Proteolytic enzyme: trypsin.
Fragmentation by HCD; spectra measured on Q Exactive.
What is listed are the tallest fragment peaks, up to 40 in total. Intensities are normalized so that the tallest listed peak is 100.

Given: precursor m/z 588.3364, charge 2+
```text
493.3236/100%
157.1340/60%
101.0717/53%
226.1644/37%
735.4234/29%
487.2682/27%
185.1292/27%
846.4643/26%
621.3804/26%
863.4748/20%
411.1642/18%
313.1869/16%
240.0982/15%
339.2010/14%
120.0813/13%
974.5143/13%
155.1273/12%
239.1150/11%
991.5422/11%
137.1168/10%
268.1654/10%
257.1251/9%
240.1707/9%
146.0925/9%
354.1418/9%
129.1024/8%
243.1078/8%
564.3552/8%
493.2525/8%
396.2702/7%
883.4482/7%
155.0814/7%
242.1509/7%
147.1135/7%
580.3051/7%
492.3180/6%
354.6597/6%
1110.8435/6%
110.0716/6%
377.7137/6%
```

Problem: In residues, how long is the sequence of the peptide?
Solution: The peptide has 12 residues.

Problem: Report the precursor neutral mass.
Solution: Applying (m/z − 1.00728) × 2 yields 1174.658 Da.

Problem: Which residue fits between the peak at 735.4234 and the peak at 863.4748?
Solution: Measured gap 128.0514 versus residue mass 128.0586: a match to glutamine (Q).

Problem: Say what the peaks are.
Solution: 493.3236 y_5; 157.1340 a_2; 101.0717 immonium Q; 226.1644 y_2; 735.4234 y_8; 185.1292 b_2; 846.4643 y_9-NH3; 621.3804 y_7; 863.4748 y_9; 313.1869 b_3; 339.2010 int. APGI; 974.5143 y_10-NH3; 155.1273 y_1; 991.5422 y_10; 137.1168 y_1-H2O; 268.1654 int. PGI; 257.1251 int. QQ; 243.1078 int. QN; 564.3552 y_6; 396.2702 y_4; 155.0814 int. PG; 242.1509 int. LQ

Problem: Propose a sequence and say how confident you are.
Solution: ALQQNGAPGIAK(+8) (near certain)